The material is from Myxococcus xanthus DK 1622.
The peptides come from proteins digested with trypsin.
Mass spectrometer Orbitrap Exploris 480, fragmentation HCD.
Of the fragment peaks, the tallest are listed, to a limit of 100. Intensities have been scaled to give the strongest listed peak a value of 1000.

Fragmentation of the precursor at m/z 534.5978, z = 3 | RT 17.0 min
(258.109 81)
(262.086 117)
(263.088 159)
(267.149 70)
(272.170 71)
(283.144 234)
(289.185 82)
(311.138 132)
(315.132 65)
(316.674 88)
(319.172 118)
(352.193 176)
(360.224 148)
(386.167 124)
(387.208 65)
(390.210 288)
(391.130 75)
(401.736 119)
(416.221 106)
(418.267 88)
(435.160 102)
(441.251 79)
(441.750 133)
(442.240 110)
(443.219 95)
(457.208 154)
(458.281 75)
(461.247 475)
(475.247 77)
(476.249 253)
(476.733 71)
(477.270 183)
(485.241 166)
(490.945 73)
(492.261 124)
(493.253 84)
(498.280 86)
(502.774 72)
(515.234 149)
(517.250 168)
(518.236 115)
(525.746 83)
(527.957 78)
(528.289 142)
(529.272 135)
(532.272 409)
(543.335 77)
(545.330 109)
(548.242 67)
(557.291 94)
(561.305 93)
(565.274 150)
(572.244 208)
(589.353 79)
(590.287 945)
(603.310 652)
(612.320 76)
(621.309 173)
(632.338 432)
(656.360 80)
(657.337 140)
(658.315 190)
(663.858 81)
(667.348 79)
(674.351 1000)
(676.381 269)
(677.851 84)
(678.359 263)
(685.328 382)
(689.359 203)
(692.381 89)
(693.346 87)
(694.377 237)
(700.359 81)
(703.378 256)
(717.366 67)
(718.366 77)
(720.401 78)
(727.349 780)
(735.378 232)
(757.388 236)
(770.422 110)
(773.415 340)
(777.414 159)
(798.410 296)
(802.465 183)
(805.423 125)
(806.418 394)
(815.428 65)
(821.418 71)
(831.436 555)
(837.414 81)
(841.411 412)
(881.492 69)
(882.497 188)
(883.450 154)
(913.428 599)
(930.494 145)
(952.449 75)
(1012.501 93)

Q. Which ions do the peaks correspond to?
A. y3+ at 319.172 | y4+ at 390.210 | y5+ at 461.247 | y6+ at 590.287 | y7+ at 689.359 | b5+ at 498.280 | b7+ at 612.320 | b8+ at 727.349 | b9+ at 913.428 | b10+ at 1012.501 | y10-H2O++ at 515.234

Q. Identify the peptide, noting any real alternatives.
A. RAQAAGGDWVEAASGR (secure, 99%)
Further peaks fit a co-eluting peptide: KSTPFAAQVAAGDAAAK, charge 3, m/z 535.29; its peaks: y3+ at 289.185 | y4+ at 360.224 | y6+ at 532.272 | b5+ at 561.305 | y7+ at 603.310 | b6+ at 632.338 | y8+ at 674.351 | b7+ at 703.378 | y9+ at 773.415 | b8+ at 831.436